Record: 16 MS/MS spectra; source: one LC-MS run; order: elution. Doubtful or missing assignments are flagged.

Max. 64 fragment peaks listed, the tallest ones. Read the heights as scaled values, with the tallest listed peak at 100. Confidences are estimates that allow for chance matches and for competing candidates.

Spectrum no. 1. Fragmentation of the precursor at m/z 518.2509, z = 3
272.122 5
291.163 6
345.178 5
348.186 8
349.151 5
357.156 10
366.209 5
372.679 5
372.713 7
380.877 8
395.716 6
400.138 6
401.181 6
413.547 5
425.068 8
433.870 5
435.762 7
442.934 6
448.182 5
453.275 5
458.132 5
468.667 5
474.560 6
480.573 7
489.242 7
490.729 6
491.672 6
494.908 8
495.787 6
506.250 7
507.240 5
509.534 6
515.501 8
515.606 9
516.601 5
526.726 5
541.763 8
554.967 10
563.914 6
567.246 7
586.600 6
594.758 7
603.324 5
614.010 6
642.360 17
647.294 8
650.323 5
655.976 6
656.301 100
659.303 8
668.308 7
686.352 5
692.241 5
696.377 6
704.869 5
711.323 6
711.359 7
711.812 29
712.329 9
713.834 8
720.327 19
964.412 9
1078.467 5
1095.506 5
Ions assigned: 291.16: y3 +GKS, 348.19: y4 +G, 506.25: y6 +GT, 541.76: y11^2+, 656.30: y14^2+ +GGD, 720.33: y15^2+ +Q, 647.29: y14-18^2+, 711.32: y15-18^2+, 711.81: y15-17^2+, 594.76: b12-17^2+
Sequence: IQGGDFTRGDGTGGKS (prob. 90%)
Chemical formula: C63H101N21O25
Calculated mass: 1551.7277 Da
Error: +2.0 ppm
Bond coverage: 6 of 15

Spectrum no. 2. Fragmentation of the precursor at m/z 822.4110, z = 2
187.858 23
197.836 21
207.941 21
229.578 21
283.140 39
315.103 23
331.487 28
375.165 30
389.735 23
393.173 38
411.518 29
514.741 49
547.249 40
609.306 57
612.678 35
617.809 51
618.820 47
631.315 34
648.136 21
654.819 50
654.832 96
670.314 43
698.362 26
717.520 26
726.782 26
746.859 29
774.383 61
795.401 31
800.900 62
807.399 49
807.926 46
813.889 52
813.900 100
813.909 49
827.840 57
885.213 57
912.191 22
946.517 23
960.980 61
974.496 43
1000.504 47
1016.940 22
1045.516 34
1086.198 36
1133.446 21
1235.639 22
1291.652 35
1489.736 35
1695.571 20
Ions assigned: 670.31: y6, 654.83: y13^2+, 393.17: b4, 547.25: b6 +PG, 774.38: b8 +AR, 974.50: b10 +IS, 617.81: y12-17^2+, 1291.65: y13-17, 375.17: b4-18, 609.31: b13-18^2+, 813.90: precursor-17^2+, 283.14: int(GPGA)
Sequence: FTSGPGARISSSSFSR (prob. 90%)
Chemical formula: C70H110N22O24
Calculated mass: 1642.8063 Da
Error: +0.7 ppm
Bond coverage: 5 of 15

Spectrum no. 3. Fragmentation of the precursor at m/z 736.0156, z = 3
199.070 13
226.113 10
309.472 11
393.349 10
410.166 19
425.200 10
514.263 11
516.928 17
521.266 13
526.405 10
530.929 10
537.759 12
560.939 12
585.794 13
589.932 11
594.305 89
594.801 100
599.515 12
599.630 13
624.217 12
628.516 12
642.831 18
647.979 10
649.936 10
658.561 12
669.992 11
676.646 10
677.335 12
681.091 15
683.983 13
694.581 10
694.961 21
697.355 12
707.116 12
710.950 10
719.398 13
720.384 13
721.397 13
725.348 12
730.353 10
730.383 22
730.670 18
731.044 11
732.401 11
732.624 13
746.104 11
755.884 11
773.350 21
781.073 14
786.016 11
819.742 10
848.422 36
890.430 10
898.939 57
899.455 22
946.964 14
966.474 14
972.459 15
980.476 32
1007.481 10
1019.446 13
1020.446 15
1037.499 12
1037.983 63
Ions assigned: 410.17: y3 +YNN, 1019.45: y9, 1037.98: y18^2+, 425.20: b7^2+, 594.31: b10^2+ +LPQ, 642.83: b11^2+ +P, 755.88: b13^2+ +PE, 848.42: b15^2+ +GQ, 898.94: b16^2+ +T, 980.48: b17^2+ +Y, 1037.50: b18^2+ +N, 521.27: b9-18^2+, 585.79: b10-17^2+, 890.43: b16-17^2+, 730.35: precursor-17^3+, 594.80: b10^2+ isotope, 1020.45: y9 isotope
Sequence: MSKENMKLPQPPEGQTYNN (prob. 99%)
Chemical formula: C93H148N26O32S2
Calculated mass: 2205.0194 Da
Error: +2.5 ppm
Bond coverage: 9 of 18

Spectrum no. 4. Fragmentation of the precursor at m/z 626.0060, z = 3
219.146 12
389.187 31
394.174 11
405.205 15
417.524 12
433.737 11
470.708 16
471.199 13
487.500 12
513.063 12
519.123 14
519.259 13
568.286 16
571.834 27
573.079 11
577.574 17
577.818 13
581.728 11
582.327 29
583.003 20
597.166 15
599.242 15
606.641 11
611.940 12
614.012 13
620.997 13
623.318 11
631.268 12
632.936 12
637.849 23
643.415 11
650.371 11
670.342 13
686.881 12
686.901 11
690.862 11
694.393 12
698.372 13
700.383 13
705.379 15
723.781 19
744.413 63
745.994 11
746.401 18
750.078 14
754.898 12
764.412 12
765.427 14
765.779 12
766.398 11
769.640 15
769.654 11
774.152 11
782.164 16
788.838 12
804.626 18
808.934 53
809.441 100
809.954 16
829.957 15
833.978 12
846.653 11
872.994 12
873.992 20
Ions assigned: 643.42: y6, 571.83: y10^2+, 744.41: y13^2+ +TIM, 808.93: y14^2+ +E, 872.99: y15^2+ +K, 582.33: y15^3+, 389.19: b3 +MKE, 829.96: b14^2+, 764.41: b13-18^2+, 809.44: y14^2+ isotope
Sequence: MKETIMNQEKLAKLQA (prob. 90%)
Chemical formula: C80H142N22O25S2
Calculated mass: 1874.9958 Da
Error: +0.2 ppm
Bond coverage: 6 of 15

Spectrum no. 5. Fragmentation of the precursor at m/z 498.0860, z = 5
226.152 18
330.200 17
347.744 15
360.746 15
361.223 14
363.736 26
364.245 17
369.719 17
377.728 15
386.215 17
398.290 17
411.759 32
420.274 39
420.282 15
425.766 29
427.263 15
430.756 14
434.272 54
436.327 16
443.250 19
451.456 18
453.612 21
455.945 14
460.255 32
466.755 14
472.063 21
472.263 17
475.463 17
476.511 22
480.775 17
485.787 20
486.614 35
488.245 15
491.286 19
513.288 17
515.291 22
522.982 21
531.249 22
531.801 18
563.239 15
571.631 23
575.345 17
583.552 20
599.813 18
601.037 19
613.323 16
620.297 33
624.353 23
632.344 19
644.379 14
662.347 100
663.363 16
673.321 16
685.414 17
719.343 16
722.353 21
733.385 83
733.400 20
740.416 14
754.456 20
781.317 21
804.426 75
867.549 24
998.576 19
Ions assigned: 662.35: y6, 733.39: y7 +A, 804.43: y8 +A, 466.76: y9^2+ +K, 515.29: y10^2+ +P, 632.34: y12^2+ +YA, 398.29: b3 +IRK, 754.46: b6 +INE, 377.73: b6^2+, 867.55: b7 +L, 434.27: b7^2+, 998.58: b8 +M, 486.61: b12^3+, 425.77: b7-17^2+, 491.29: b8-17^2+, 386.22: int(ASAR), 460.26: int(PKYA)
Sequence: IRKINELMPKYAPKAASARTDL (prob. 90%)
Chemical formula: C110H188N32O31S
Calculated mass: 2485.3839 Da
Error: +3.9 ppm
Bond coverage: 10 of 21

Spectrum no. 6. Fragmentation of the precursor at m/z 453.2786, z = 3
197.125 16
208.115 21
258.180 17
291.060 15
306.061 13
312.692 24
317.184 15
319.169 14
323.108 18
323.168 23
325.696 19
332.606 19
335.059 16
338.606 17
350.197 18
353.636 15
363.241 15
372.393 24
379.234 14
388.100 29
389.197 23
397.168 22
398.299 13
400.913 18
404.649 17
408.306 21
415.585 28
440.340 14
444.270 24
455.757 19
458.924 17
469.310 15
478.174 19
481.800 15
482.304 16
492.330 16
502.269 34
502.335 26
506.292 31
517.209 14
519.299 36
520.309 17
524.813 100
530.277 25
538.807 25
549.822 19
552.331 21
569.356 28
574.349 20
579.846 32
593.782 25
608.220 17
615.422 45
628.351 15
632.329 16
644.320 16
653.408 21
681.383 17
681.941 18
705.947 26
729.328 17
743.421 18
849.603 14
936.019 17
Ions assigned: 502.34: y4, 615.42: y5 +L, 524.81: y9^2+, 574.35: y10^2+ +V, 415.59: y11^3+ +P, 743.42: b7, 549.82: b10^2+ +LKN, 379.23: b4-18
Sequence: LPVSFAQLKNLK (prob. 90%)
Chemical formula: C64H108N16O16
Calculated mass: 1356.8129 Da
Error: +0.8 ppm
Bond coverage: 6 of 11

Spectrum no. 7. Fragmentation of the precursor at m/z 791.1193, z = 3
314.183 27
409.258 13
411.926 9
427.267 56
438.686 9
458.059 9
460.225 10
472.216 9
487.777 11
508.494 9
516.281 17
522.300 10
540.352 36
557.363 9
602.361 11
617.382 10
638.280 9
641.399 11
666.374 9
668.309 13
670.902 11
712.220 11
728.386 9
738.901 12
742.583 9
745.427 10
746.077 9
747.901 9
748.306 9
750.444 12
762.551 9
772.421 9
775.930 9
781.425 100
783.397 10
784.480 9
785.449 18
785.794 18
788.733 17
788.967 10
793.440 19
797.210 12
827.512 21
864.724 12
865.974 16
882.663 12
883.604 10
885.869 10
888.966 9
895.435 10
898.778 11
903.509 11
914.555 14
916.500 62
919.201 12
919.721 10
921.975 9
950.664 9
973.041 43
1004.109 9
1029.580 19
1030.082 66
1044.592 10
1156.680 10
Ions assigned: 602.36: y6, 827.51: y8 +PK, 914.56: y9 +S, 522.30: y10^2+ +E, 1156.68: y11 +L, 670.90: y13^2+ +LA, 865.97: y16^2+ +FDQ, 916.50: y17^2+ +T, 973.04: y18^2+ +L, 1029.58: y19^2+ +I, 314.18: b4, 427.27: b5 +I, 540.35: b6 +L, 641.40: b7 +T, 903.51: b9 +FD, 516.28: b10^2+ +Q, 409.26: b5-18, 785.45: precursor-17^3+
Sequence: AGGKILTFDQLALESPKGRGTVL (prob. 99%)
Chemical formula: C106H179N29O32
Calculated mass: 2370.3271 Da
Error: +3.8 ppm
Bond coverage: 11 of 22

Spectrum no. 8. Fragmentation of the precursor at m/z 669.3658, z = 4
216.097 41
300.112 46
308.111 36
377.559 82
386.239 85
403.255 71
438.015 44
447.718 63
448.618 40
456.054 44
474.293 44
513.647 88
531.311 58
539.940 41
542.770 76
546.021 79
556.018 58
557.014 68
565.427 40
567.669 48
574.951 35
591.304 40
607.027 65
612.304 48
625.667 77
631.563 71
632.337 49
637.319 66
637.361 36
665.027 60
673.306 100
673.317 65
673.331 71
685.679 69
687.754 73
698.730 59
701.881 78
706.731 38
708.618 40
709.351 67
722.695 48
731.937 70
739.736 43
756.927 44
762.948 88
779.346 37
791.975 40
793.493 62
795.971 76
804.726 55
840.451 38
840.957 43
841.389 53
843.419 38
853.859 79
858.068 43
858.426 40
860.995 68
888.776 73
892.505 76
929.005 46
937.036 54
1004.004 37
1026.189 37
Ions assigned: 474.29: y4, 731.94: y12^2+, 795.97: y13^2+ +Q, 673.31: b5, 542.77: b9^2+, 858.43: b14^2+
Sequence: RTWNDPSVQQDIKFLPFKVVEK (prob. 60%)

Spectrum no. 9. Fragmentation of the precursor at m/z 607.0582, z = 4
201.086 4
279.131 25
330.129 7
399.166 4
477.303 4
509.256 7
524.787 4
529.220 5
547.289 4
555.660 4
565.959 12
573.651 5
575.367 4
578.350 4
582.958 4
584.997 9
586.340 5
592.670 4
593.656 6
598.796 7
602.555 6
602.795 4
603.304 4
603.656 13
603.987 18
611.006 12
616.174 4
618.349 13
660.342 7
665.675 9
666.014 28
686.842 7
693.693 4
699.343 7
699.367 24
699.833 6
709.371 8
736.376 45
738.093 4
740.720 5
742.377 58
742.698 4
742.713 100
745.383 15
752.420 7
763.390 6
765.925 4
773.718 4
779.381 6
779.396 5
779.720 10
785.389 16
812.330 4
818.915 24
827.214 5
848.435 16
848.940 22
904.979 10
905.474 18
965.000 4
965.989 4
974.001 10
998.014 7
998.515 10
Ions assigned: 279.13: y2 +PY, 699.34: y11^2+, 763.39: y12^2+ +K, 509.26: y12^3+, 848.44: y14^2+ +GL, 565.96: y14^3+, 904.98: y15^2+ +L, 603.66: y15^3+, 998.01: y16^2+ +W, 665.68: y16^3+, 699.37: y17^3+ +T, 742.38: y18^3+ +E, 785.39: y19^3+ +E, 201.09: b2 +AE, 330.13: b3 +E, 602.56: precursor-18^4+, 602.80: precursor-17^4+, 603.99: y15^3+ isotope, 742.71: y18^3+ isotope, 848.94: y14^2+ isotope, 905.47: y15^2+ isotope, 998.52: y16^2+ isotope
Sequence: AEETWLGLKTIMEHVRDHPY (prob. 90%)
Chemical formula: C109H165N29O32S
Calculated mass: 2424.1896 Da
Error: +5.8 ppm
Bond coverage: 9 of 19

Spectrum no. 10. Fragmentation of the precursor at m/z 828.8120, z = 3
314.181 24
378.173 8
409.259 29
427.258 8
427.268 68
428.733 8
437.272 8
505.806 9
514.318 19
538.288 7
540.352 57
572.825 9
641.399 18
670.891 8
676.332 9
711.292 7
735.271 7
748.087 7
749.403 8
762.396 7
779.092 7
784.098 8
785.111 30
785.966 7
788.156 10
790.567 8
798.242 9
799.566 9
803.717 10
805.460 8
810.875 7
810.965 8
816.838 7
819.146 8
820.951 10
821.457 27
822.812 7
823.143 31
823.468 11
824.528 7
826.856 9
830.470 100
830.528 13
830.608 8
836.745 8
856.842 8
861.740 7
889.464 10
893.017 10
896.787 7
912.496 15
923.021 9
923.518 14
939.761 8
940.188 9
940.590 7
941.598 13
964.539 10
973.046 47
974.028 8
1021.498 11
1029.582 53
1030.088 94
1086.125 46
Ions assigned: 940.59: y9, 514.32: y10^2+ +S, 670.89: y13^2+ +ALE, 973.05: y18^2+, 1029.58: y19^2+ +L, 1086.13: y20^2+ +I, 314.18: b4, 427.27: b5 +I, 540.35: b6 +L, 641.40: b7 +T, 572.83: b11^2+, 821.46: b16^2+, 505.81: y10-17^2+, 964.54: y18-17^2+, 409.26: b5-18, 822.81: precursor-18^3+, 823.14: precursor-17^3+, 427.26: int(LALE), 1030.09: y19^2+ isotope
Sequence: AGGKILTFDQLALESPKGRGTVLL (prob. 90%)
Chemical formula: C112H190N30O33
Calculated mass: 2483.4112 Da
Error: +1.2 ppm
Bond coverage: 8 of 23

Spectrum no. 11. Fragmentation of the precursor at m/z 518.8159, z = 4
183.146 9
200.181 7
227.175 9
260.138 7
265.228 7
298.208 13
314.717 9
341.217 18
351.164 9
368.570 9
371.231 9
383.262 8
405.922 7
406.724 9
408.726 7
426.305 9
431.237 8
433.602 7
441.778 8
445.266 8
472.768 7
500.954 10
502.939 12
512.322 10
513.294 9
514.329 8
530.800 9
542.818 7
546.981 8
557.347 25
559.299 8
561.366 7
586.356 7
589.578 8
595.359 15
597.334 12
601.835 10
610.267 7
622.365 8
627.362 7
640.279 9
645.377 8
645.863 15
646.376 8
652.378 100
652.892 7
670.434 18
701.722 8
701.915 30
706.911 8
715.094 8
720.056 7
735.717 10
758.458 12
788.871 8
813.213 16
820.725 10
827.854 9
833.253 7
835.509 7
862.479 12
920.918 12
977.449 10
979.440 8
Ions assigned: 595.36: y10^2+, 652.38: y12^2+ +GG, 701.92: y13^2+ +V, 758.46: y14^2+ +L, 557.35: b5, 670.43: b6 +L, 586.36: y10-18^2+
Sequence: MKALILVGGYGTRLRPLTL (prob. 90%)
Chemical formula: C95H166N26O23S
Calculated mass: 2071.2340 Da
Error: +0.2 ppm
Bond coverage: 4 of 18

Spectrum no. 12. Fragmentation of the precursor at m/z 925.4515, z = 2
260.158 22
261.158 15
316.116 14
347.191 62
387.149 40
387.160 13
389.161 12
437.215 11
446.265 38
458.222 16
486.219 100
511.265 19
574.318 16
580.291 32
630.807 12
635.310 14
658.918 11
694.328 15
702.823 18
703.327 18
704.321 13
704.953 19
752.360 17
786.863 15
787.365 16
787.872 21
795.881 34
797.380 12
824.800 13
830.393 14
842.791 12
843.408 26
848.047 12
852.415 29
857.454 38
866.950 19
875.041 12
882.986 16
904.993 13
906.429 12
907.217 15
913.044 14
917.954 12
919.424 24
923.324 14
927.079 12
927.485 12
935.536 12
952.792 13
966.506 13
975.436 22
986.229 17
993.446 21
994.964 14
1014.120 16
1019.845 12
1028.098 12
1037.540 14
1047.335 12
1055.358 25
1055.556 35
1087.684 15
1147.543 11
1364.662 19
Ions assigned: 260.16: y2 +LQ, 347.19: y3 +S, 446.27: y4 +V, 574.32: y5 +Q, 857.45: y7 +PW, 1364.66: y11, 316.12: b3 +GEE, 387.15: b4 +A, 486.22: b5 +V, 993.45: b9, 702.82: b12^2+ +PWQ, 752.36: b13^2+ +V, 795.88: b14^2+ +S, 852.42: b15^2+ +L, 975.44: b9-18, 786.86: b14-18^2+, 787.37: b14-17^2+, 843.41: b15-18^2+, 511.27: int(PWQV), 703.33: b12^2+ isotope, 787.87: b14-17^2+ isotope
Sequence: GEEAVPHSWPWQVSLQ (prob. 99%)
Chemical formula: C85H120N22O25
Calculated mass: 1848.8795 Da
Error: +4.8 ppm
Bond coverage: 9 of 15

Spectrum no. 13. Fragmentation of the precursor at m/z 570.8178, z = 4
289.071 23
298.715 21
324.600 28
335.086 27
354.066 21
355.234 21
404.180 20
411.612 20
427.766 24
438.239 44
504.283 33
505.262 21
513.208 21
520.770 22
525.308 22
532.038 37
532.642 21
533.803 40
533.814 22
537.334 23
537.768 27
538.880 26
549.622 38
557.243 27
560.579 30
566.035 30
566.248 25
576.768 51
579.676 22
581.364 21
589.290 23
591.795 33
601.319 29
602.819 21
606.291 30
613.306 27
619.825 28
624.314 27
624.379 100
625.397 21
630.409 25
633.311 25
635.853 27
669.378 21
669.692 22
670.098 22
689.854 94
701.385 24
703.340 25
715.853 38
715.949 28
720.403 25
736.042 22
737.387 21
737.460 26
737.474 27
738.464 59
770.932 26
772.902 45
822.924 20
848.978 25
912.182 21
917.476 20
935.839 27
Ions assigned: 601.32: y10^2+, 715.85: y12^2+ +DN, 525.31: b5, 624.38: b6 +V, 737.46: b7 +L
Sequence: GPRTLVLLDNLNVRDTHSLF (prob. 90%)
Chemical formula: C101H166N30O30
Calculated mass: 2279.2386 Da
Error: +1.5 ppm
Bond coverage: 5 of 19

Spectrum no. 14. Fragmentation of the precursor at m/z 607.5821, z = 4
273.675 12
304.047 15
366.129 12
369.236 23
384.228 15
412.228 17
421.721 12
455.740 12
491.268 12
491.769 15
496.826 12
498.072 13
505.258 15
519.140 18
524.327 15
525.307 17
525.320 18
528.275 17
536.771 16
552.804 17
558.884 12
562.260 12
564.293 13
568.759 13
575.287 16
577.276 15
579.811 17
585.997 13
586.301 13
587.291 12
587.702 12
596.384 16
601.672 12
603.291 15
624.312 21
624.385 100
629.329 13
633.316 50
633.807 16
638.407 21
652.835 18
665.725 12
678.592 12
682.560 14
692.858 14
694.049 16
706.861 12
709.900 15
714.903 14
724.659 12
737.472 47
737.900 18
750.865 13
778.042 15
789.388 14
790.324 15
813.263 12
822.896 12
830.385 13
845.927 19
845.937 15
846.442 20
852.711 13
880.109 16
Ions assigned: 789.39: y13^2+, 845.93: y14^2+ +L, 564.29: y14^3+, 412.23: b4, 525.32: b5 +L, 624.39: b6 +V, 737.47: b7 +L, 369.24: b7^2+, 596.38: a6
Sequence: GPRTLVLLDNLNVRDTHSLFF (prob. 90%)
Chemical formula: C110H175N31O31
Calculated mass: 2426.3070 Da
Error: -3.2 ppm
Bond coverage: 5 of 20

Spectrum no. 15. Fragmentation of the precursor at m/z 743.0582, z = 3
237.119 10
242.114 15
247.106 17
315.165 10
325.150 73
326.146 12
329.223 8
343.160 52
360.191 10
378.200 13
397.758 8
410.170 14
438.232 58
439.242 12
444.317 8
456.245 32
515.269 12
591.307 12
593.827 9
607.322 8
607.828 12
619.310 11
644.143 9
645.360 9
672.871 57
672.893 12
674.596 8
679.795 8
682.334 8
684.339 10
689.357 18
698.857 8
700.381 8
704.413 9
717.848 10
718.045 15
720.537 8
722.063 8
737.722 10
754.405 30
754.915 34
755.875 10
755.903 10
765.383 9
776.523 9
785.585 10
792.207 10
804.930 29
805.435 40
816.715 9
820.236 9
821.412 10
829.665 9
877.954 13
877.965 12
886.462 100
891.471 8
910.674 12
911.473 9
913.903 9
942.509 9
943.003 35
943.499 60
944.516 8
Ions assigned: 444.32: y4, 672.87: y11^2+, 754.41: y12^2+ +Y, 804.93: y13^2+ +T, 886.46: y14^2+ +Y, 943.00: y15^2+ +L, 242.11: b3 +(+42.01)-AAG, 343.16: b4 +T, 456.25: b5 +L, 619.31: b6 +Y, 877.95: y14-17^2+, 325.15: b4-18, 438.23: b5-18, 315.17: a4, 360.19: int(TLY-18), 378.20: int(TLY), 805.44: y13^2+ isotope, 943.50: y15^2+ isotope
Sequence: (+42.01)-AAGTLYTYPENWRAFKALI (prob. 90%)
Chemical formula: C106H155N25O28
Calculated mass: 2226.1473 Da
Error: +2.4 ppm
Bond coverage: 7 of 18

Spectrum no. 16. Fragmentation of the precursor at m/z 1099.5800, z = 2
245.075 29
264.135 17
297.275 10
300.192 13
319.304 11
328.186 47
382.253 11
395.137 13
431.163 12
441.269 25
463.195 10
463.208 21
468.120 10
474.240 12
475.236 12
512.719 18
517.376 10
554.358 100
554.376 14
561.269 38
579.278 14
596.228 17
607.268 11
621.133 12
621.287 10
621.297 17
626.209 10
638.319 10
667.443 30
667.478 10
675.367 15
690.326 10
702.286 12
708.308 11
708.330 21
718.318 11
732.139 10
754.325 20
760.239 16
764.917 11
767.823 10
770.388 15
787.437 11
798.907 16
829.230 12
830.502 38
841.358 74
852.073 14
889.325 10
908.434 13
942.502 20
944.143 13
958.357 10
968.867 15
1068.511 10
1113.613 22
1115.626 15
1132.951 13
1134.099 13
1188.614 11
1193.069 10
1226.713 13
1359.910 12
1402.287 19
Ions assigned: 463.21: y4, 754.33: y7 +SGF, 841.36: y8 +S, 328.19: b3 +DLV, 441.27: b4 +I, 554.36: b5 +L, 667.44: b6 +L, 830.50: b7 +Y, 245.08: y2-18, 1113.61: b10-18, 1226.71: b11-18, 300.19: a3
Sequence: DLVILLYETALLSSGFSLED (prob. 90%)
Chemical formula: C101H160N20O34
Calculated mass: 2197.1406 Da
Error: +2.2 ppm
Bond coverage: 8 of 19

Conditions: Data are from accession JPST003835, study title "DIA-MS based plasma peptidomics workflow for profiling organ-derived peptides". Organism of origin: Mus musculus. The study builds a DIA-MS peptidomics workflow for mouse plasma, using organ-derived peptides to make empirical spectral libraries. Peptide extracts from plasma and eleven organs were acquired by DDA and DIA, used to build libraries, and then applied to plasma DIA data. The sample: material: pancreas; extract: endogenous peptide extract. The analysis was done without digesting the sample with a protease. Measurements were performed with timsTOF HT as the instrument.